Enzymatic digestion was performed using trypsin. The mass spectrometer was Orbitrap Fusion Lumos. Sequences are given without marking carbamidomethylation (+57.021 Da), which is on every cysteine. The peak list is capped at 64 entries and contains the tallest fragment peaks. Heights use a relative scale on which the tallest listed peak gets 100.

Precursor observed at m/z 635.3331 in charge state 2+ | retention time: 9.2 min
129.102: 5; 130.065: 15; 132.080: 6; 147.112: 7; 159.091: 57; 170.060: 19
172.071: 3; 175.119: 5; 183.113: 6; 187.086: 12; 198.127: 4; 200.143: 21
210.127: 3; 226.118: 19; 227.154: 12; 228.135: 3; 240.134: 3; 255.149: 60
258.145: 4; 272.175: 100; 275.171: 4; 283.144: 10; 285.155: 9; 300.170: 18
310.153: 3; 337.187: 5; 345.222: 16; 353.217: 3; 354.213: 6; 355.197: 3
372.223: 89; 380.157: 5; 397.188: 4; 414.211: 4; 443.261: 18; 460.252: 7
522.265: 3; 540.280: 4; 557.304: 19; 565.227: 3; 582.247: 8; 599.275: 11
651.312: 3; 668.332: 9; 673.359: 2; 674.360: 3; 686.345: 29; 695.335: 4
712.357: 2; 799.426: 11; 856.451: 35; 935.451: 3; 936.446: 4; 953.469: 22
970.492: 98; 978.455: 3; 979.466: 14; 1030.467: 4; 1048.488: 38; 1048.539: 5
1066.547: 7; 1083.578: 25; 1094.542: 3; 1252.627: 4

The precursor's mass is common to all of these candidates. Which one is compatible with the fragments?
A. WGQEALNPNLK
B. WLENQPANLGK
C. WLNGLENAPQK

Candidate C: WLNGLENAPQK.

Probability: 99%
Annotated peaks:
y1-18	129.102
y1	147.112
imm(W)	159.091
NG internal	172.071
PQ internal	226.118
LN internal	228.135
y2-17	258.145
a2	272.175
y2	275.171
LNG internal	285.155
b2	300.170
y3-18	354.213
y3-17	355.197
y3	372.223
b3-17	397.188
b3	414.211
y4	443.261
y5-17	540.280
y5	557.304
y6-18	668.332
y6	686.345
y7	799.426
y8	856.451
y9-17	953.469
y9	970.492
y10-17	1066.547
y10	1083.578